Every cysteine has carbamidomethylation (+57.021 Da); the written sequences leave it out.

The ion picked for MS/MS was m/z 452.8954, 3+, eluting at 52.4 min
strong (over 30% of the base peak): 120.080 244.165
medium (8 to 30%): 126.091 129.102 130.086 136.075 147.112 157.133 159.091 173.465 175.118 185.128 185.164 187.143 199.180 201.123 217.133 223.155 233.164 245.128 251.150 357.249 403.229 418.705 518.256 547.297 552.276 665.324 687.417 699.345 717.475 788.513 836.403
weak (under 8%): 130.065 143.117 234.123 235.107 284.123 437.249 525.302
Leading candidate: LPFYHFDVYR (prob. 99%)
Theoretical neutral mass: 1355.6663 Da
Mass error: -1.4 ppm
Backbone bonds with an ion: 5 of 9
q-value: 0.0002
Identified fragments: 175.118 y_1; 437.249 y_3; 552.276 y_4; 699.345 y_5; 836.403 y_6; 418.705 y_6^2+; 120.080 immonium F; 136.075 immonium Y

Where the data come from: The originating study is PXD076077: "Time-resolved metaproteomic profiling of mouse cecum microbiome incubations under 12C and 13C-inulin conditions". Protein cleavage by trypsin. The instrument was Orbitrap Fusion, and the fragmentation method was HCD.